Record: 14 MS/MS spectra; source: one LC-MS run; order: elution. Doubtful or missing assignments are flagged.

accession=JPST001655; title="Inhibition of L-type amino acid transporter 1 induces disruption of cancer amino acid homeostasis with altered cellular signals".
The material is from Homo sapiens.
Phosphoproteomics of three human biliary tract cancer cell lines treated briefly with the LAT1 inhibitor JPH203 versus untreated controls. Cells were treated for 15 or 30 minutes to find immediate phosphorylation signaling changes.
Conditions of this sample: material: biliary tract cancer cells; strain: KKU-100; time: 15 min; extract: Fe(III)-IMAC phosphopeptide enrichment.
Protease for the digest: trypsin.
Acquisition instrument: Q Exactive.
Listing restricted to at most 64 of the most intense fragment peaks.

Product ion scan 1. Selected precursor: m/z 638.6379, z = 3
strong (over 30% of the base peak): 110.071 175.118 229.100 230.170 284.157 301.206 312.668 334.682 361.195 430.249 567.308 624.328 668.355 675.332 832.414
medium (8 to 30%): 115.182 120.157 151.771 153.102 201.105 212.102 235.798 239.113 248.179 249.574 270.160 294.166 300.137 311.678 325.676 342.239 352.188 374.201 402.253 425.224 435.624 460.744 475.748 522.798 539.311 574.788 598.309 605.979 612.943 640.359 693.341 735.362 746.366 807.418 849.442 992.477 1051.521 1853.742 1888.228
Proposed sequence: (tmt)-AEHTPMAPGGS(ph)THRR, 60%; (tmt)-AEHTPMAPGGST(ph)HRR, 35%
Assignments (best match): b2 = 430.249, b3 = 567.308, imm(H) = 110.071, b3++ = 284.157, b4++ = 334.682, y1 = 175.118, PM internal = 229.100, tag ion = 230.170, b4 = 668.355, b1 = 301.206, a2 = 402.253, y8-H3PO4++ = 425.224, a4 = 640.359, PM-CO internal = 201.105, y8-H3PO4 = 849.442, b4-H2O++ = 325.676, a3 = 539.311, y10-H3PO4 = 1051.521, y11-H3PO4++ = 574.788, b5-H2O++ = 374.201, HR internal = 294.166, PMA internal = 300.137, precursor-H3PO4+++ = 605.979, y9-H3PO4++ = 460.744, HT internal = 239.113, PGG internal = 212.102

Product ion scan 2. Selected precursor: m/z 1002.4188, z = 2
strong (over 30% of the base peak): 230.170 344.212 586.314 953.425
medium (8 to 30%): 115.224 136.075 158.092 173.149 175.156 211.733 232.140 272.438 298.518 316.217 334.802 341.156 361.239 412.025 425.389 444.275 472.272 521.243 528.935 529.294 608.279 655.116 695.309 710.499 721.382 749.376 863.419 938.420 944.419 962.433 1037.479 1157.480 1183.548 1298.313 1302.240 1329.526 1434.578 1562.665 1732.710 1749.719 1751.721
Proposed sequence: (tmt)-NQGGYGGSSSSSSYGS(ph)GR, 90%; (tmt)-NQGGYGGSSSSSS(ph)YGSGR, 5%
Calculated mass: 2002.8221 Da; Precursor error: +0.5 ppm
Assignments (best match): precursor-H3PO4++ = 953.425, tag ion = 230.170, b1 = 344.212, b4 = 586.314, y13-H3PO4 = 1157.480, a2 = 444.275, y2 = 232.140, b7 = 863.419, b2 = 472.272, b3 = 529.294, b5 = 749.376, imm(Y) = 136.075, a5 = 721.382, y16-H3PO4 = 1434.578, b9 = 1037.479, y5-H3PO4 = 521.243, y7-H3PO4 = 695.309, a1 = 316.217, y6-H3PO4 = 608.279, y1-NH3 = 158.092

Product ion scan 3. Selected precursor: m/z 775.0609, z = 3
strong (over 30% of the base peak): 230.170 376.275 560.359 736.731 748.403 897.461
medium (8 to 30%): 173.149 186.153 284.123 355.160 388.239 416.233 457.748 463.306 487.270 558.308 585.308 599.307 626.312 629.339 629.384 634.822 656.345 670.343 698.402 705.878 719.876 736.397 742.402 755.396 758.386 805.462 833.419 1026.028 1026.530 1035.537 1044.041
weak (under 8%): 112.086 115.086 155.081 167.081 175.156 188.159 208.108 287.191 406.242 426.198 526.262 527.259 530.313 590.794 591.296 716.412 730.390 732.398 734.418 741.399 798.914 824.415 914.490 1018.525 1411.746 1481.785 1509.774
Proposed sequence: (tmt)-GEAAAERPGEAAVASS(ph)PSK(tmt), 98%
Calculated mass: 2322.1622 Da; Precursor error: -0.6 ppm
Assignments: tag ion = 230.170, y3 = 560.359, b7-NH3 = 897.461, y1 = 376.275, b5 = 629.339, b12++ = 670.343, b4 = 558.308, b2 = 416.233, b6 = 758.386, b13++ = 719.876, PGE internal = 284.123, precursor-H3PO4+++ = 742.402, b3 = 487.270, b14++ = 755.396, b16-H3PO4++ = 833.419, PGEA internal = 355.160, b10++ = 599.307, b7++ = 457.748, a2 = 388.239, y2 = 463.306, b11-NH3++ = 626.312, y4-H3PO4 = 629.384, b11++ = 634.822, b1 = 287.191, b14 = 1509.774, b7 = 914.490, y5-H3PO4 = 716.412, a14 = 1481.785, imm(R-NH3) = 112.086, a6 = 730.390, PG internal = 155.081, b10-NH3++ iso1 = 591.296, b15++ = 798.914, a4 = 530.313, PGEAA internal = 426.198, b10-NH3++ = 590.794

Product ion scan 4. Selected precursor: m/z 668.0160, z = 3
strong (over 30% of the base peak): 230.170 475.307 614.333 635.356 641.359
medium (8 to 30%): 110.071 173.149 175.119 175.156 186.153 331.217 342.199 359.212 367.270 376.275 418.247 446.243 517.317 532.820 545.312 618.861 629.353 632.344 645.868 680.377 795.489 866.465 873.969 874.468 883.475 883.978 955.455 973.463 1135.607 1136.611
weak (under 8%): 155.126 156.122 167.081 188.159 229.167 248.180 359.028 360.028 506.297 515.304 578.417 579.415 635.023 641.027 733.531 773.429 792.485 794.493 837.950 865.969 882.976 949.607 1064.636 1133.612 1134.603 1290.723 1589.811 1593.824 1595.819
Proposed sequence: (tmt)-ESVS(ph)PEDSEK(tmt)K(tmt), 99%
Calculated mass: 2001.0276 Da; Precursor error: -0.7 ppm
Assignments: tag ion = 230.170, precursor-H3PO4+++ = 635.356, b4-H3PO4 = 614.333, y4++ = 475.307, b1 = 359.212, y1 = 376.275, b2 = 446.243, y7++ = 645.868, a1 = 331.217, b3 = 545.312, b7-H3PO4 = 955.455, a3 = 517.317, y2++ = 367.270, y5++ = 532.820, a2 = 418.247, y8-H3PO4++ = 680.377, y10-H3PO4++ = 773.429, y7 = 1290.723, y4 = 949.607, y5 = 1064.636, y2 = 733.531

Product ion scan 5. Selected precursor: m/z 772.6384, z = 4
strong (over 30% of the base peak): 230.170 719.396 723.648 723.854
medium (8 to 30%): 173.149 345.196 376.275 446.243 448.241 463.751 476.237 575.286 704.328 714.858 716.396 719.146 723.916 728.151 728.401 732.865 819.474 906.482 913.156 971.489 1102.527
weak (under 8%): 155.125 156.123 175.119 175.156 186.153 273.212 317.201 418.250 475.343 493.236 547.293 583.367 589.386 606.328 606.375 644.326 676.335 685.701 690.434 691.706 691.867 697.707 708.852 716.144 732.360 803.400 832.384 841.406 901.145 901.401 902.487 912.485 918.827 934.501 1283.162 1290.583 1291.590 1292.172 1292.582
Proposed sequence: (tmt)-SEEEQS(ph)SS(ph)SVK(tmt)K(tmt)DETNVK(tmt), 25%; (tmt)-SEEEQS(ph)S(ph)SSVK(tmt)K(tmt)DETNVK(tmt), 20%; (tmt)-SEEEQS(ph)SSS(ph)VK(tmt)K(tmt)DETNVK(tmt), 20%; (tmt)-SEEEQSSS(ph)S(ph)VK(tmt)K(tmt)DETNVK(tmt), 10%
Assignments (best match): tag ion = 230.170, y1 = 376.275, b3 = 575.286, b4 = 704.328, y5 = 819.474, b2 = 446.243, b1 = 317.201, y4 = 690.434, b5 = 832.384, y9+++ = 583.367, y2 = 475.343, y3 = 589.386, y6 = 934.501, b6-H3PO4 = 901.401, a2 = 418.250, a4 = 676.335, a3 = 547.293

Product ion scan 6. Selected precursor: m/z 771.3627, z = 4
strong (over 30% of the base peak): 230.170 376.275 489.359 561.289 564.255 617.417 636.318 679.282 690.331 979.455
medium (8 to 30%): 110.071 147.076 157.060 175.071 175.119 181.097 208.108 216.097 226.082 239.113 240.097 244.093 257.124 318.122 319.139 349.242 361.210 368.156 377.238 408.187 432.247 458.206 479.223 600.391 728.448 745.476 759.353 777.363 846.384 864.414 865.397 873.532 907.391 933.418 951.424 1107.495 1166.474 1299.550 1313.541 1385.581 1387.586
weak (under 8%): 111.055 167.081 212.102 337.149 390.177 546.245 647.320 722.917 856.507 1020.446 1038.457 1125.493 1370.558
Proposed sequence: (tmt)-MAEESSSSSSSSS(ph)PTAATSQQQQLK(tmt), 45%; (tmt)-MAEESSSSSSSSSPTAATS(ph)QQQQLK(tmt), 15%; (tmt)-MAEESSSSSSSSSPTAAT(ph)SQQQQLK(tmt), 15%; (tmt)-MAEESSSSSSSS(ph)SPTAATSQQQQLK(tmt), 10%
Assignments (best match): y1 = 376.275, tag ion = 230.170, y2 = 489.359, b4 = 690.331, b3 = 561.289, y3 = 617.417, b5 = 777.363, b2 = 432.247, y4 = 745.476, SS-H2O internal = 157.060, y4-NH3 = 728.448, b1 = 361.210, b6-H2O = 846.384, b7 = 951.424, y3-NH3 = 600.391, b5-H2O = 759.353, SQ internal = 216.097, b7-H2O = 933.418, QQ internal = 257.124, b11 = 1299.550, SS internal = 175.071, SS-CO internal = 147.076, y5 = 873.532, b9 = 1125.493, y5-NH3 = 856.507, b8 = 1038.457, b8-H2O = 1020.446

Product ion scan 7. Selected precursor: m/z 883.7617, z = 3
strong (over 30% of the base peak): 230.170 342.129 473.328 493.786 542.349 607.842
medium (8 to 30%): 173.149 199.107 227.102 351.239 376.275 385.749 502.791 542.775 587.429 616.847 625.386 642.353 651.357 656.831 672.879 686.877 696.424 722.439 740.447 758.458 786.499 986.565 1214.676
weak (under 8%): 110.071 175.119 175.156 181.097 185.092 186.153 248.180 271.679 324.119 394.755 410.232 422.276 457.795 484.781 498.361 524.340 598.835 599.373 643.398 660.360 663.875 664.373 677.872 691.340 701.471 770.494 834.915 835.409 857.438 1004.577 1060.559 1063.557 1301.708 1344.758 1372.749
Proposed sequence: (tmt)-K(tmt)NS(ph)TDLDSAPEDPTS(ph)PK(tmt), 85%; (tmt)-K(tmt)NST(ph)DLDSAPEDPTS(ph)PK(tmt), 10%
Calculated mass: 2648.2592 Da; Precursor error: +1.5 ppm
Assignments (best match): y2 = 473.328, tag ion = 230.170, y3-H3PO4 = 542.349, b7-H3PO4++ = 607.842, b5-H3PO4++ = 493.786, PED internal = 342.129, y1 = 376.275, b8-H3PO4++ = 651.357, b3-H3PO4++ = 385.749, b5++ = 542.775, b9-H3PO4++ = 686.877, b1 = 587.429, PT internal = 199.107, PE internal = 227.102, y5-H3PO4 = 740.447, b7++ = 656.831, b2++ = 351.239, b5-H3PO4 = 986.565, b7-H3PO4 = 1214.676, b2 = 701.471, b8-H2O++ = 691.340, y3-H3PO4++ = 271.679, b9-H3PO4 = 1372.749, PT-H2O internal = 181.097, b8-H3PO4 = 1301.708, y4-H3PO4 = 643.398, b3-H3PO4 = 770.494, b12-H3PO4++ = 857.438, PED-H2O internal = 324.119

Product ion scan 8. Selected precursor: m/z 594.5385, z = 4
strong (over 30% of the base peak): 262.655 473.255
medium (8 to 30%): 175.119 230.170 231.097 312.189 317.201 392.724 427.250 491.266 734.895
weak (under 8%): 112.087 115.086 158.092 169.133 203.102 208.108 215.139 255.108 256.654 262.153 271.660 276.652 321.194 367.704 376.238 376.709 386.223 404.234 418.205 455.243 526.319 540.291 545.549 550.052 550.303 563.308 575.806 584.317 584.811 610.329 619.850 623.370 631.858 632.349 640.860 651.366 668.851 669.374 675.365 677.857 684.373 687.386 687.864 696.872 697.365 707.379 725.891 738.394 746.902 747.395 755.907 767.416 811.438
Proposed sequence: (tmt)-SSS(ph)PVTELASRS(ph)PIRQDR, 80%; (tmt)-SSS(ph)PVTELAS(ph)RSPIRQDR, 15%
Assignments (best match): b3-H3PO4 = 473.255, y1 = 175.119, y6++ = 392.724, b1 = 317.201, tag ion = 230.170, imm(R-NH3) = 112.087, y13-H3PO4++ = 755.907, b5-H3PO4 = 669.374, b2 = 404.234, PIRQD internal = 610.329, y10-H3PO4++ = 584.317, y6+++ = 262.153, y11-H3PO4++ = 640.860, y3 = 418.205, a2 = 376.238, b2-H2O = 386.223, y5 = 687.386, y6-NH3 = 767.416, y1-NH3 = 158.092

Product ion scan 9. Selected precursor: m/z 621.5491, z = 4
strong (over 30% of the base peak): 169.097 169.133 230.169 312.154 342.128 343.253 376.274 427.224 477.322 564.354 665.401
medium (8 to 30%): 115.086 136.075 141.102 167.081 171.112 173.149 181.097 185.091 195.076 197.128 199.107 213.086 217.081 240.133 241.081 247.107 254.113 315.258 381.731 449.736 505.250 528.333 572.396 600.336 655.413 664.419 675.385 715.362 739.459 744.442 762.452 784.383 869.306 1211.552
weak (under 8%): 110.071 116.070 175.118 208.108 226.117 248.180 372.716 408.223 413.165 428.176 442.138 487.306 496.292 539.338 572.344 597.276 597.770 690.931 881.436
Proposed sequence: (tmt)-IPC(cam)DS(ph)PQSDPVDTPTSTK(tmt), 98%
Calculated mass: 2482.1704 Da; Precursor error: -1.3 ppm
Assignments: tag ion = 230.169, b1 = 343.253, y1 = 376.274, y3 = 564.354, y2 = 477.322, y4 = 665.401, DPV internal = 312.154, a1 = 315.258, b3 = 600.336, y5 = 762.452, b5-H3PO4 = 784.383, y5-H2O = 744.442, b9-H3PO4 = 1211.552, b4 = 715.362, y5++ = 381.731, a3 = 572.344, PQSD internal = 428.176, b6-H3PO4 = 881.436

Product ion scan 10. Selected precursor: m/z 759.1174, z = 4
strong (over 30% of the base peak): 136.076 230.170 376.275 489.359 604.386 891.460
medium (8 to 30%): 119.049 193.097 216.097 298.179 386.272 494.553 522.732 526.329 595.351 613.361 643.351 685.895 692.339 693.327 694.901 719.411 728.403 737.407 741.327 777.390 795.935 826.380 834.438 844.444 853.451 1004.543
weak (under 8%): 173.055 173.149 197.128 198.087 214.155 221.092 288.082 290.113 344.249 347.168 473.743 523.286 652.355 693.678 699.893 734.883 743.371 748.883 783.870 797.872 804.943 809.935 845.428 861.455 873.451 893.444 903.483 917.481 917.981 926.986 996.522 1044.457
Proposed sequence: (tmt)-RGT(ph)S(ph)PRPPEGGLGYSQLGDDDLK(tmt), 99%
Calculated mass: 3032.4411 Da; Precursor error: -0.2 ppm
Assignments: imm(Y) = 136.076, y1 = 376.275, y6 = 891.460, y2 = 489.359, tag ion = 230.170, y3 = 604.386, b11++ = 741.327, y4 = 719.411, b3-H3PO4 = 526.329, y7 = 1004.543, y5 = 834.438, SQ internal = 216.097, b13-H3PO4++ = 777.390, b13++ = 826.380, b11-H3PO4++ = 692.339, GY-CO internal = 193.097, b6++ = 522.732, b4-H3PO4 = 693.327, b11+++ = 494.553, b1 = 386.272, y6-H2O = 873.451, GD internal = 173.055, b6-H3PO4++ = 473.743, b12-H3PO4++ = 748.883, GY internal = 221.092, b12++ = 797.872, b4-H3PO4++ = 347.168, GDD internal = 288.082, SQ-H2O internal = 198.087, b6 = 1044.457

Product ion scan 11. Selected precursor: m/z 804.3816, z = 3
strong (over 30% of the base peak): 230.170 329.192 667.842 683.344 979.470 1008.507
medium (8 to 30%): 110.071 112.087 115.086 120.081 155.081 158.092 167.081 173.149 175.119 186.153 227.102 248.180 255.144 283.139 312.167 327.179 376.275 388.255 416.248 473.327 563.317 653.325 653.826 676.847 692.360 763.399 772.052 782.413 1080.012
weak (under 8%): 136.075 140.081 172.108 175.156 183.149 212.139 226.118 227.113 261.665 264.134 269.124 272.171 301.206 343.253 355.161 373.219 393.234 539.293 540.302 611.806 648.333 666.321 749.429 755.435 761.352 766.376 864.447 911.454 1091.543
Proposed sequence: (tmt)-WFEATDSRT(ph)PEVPAGEGPR, 98%
Calculated mass: 2410.1157 Da; Precursor error: +3.0 ppm
Assignments: tag ion = 230.170, y3 = 329.192, y10 = 1008.507, y7 = 683.344, b6 = 979.470, y13-H3PO4++ = 667.842, b3 = 692.360, b1 = 416.248, y1 = 175.119, y8 = 782.413, y2-NH3 = 255.144, b9-H3PO4++ iso1 = 653.826, y3-NH3 = 312.167, GP internal = 155.081, b9-H3PO4++ = 653.325, PE internal = 227.102, b4 = 763.399, b2 = 563.317, imm(R-NH3) = 112.087, a1 = 388.255, imm(F) = 120.081, y1-NH3 = 158.092, PAG internal = 226.118, b5 = 864.447, PAGE internal = 355.161, b11-H3PO4++ = 766.376, y11-H3PO4 = 1091.543, b8++ = 611.806, y7-NH3 = 666.321, y2 = 272.171, y9 = 911.454

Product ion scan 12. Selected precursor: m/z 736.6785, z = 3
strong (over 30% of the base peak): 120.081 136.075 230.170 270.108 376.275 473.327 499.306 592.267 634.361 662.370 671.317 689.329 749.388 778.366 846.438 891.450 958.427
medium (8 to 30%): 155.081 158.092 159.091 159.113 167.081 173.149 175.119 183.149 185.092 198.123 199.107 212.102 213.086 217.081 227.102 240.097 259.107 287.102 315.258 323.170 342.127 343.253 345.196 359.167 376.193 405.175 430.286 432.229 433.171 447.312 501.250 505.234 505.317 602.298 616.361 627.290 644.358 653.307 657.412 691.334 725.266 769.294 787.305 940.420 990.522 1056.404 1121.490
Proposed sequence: (tmt)-ISS(ph)YPEDNFPDEEK(tmt), 95%
Calculated mass: 2207.0077 Da; Precursor error: +2.7 ppm
Assignments: imm(Y) = 136.075, tag ion = 230.170, y1 = 376.275, imm(F) = 120.081, b4-H3PO4 = 662.370, y5 = 846.438, y3 = 634.361, b3-H3PO4 = 499.306, y4 = 749.388, y2 = 505.317, b1 = 343.253, PED internal = 342.127, a1 = 315.258, b2 = 430.286

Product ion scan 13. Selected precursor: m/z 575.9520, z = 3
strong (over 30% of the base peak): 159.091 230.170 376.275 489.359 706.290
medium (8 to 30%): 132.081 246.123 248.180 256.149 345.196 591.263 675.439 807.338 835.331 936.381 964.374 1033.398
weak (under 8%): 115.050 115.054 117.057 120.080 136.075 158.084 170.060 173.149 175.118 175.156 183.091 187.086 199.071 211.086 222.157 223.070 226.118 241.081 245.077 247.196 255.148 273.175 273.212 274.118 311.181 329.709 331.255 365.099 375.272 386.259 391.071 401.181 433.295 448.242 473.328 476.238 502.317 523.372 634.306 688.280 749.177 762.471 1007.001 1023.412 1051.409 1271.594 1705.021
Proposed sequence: (tmt)-DMDDEESWIK(tmt), 99%
Calculated mass: 1724.8333 Da; Precursor error: +0.5 ppm
Assignments: imm(W) = 159.091, y1 = 376.275, y2 = 489.359, b4 = 706.290, tag ion = 230.170, b5 = 835.331, b3 = 591.263, b1 = 345.196, b6 = 964.374, a5 = 807.338, SW-CO internal = 246.123, y3 = 675.439, b7-H2O = 1033.398, a6 = 936.381, b2 = 476.238, b7 = 1051.409, y4 = 762.471, SW internal = 274.118, a7 = 1023.412, a2 = 448.242, b4-H2O = 688.280, y3-NH3++ = 329.709, DE internal = 245.077

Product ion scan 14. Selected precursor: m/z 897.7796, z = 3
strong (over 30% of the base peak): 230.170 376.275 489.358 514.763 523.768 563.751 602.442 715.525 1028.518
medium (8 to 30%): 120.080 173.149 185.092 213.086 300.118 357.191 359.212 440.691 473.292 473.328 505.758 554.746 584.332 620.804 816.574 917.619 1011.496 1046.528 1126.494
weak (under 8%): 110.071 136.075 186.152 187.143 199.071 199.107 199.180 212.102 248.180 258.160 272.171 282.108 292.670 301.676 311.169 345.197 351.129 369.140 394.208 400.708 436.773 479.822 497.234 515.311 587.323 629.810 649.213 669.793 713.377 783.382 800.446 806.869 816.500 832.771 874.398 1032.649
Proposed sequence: (tmt)-ERS(ph)ESLDPDSSM(ox)DTTLILK(tmt), 98%
Calculated mass: 2690.3127 Da; Precursor error: +1.6 ppm
Assignments: y1 = 376.275, y2 = 489.358, tag ion = 230.170, b7-H3PO4++ = 514.763, y3 = 602.442, b7-H3PO4 = 1028.518, b7++ = 563.751, y4 = 715.525, y5 = 816.574, DP internal = 213.086, b5-H2O++ = 440.691, y6 = 917.619, b4-H3PO4++ = 357.191, b9-H3PO4++ = 620.804, b7 = 1126.494, PDS internal = 300.118, b1 = 359.212, b3-H3PO4 = 584.332, DP-CO internal = 185.092, b7-H2O++ = 554.746, y7 = 1032.649, b3-H3PO4++ = 292.670, PDS-H2O internal = 282.108, b4-H3PO4 = 713.377, b9++ = 669.793, b2++ = 258.160, b6-H2O++ = 497.234, PDSSM(ox)D internal = 649.213, b5-H3PO4++ = 400.708, b2 = 515.311